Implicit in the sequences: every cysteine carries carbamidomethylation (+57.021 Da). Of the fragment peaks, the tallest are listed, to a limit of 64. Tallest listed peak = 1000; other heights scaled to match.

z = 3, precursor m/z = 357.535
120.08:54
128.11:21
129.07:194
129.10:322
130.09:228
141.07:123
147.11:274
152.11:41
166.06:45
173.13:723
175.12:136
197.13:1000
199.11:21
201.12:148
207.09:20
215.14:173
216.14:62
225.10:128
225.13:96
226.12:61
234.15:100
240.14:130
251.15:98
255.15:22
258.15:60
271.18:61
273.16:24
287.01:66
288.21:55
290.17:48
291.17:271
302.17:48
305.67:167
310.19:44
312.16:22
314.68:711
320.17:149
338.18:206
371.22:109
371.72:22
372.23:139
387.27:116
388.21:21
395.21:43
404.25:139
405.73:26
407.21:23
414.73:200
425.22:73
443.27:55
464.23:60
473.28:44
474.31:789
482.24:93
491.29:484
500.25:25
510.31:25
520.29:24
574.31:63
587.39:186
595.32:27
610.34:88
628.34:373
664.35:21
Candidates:
1. ELSLHSIGSK, confident
Modifications: none | Formula: C46H79N13O16 | Monoisotopic mass: 1069.5768 Da | Share of listed intensity explained: 48% | Backbone bonds with an ion: 8 of 9
Interpreted peaks:
129.10,y1-18
130.09,y1-17
147.11,y1
215.14,a2
225.13,b2-18
234.15,y2
240.14,int. SIG-18
258.15,int. SIG
273.16,y3-18
291.17,y3
305.67,y6-18(2+)
312.16,b3-18
314.68,y6(2+)
320.17,int. SLH-18
338.18,int. SLH
371.22,y7(2+)
395.21,int. HSIG
404.25,y4
405.73,y8-18(2+)
414.73,y8(2+)
425.22,int. SLHS
473.28,y5-18
491.29,y5
610.34,y6-18
628.34,y6

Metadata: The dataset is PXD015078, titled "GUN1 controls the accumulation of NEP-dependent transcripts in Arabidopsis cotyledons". This one is from Arabidopsis thaliana. The sample: strain: Col-0; genotype: wild type; material: seedlings (cotyledons); treatment: lincomycin; time: 6 days after sowing; extract: soluble protein fraction. The peptides result from digestion with trypsin. Spectrometer: Q Exactive.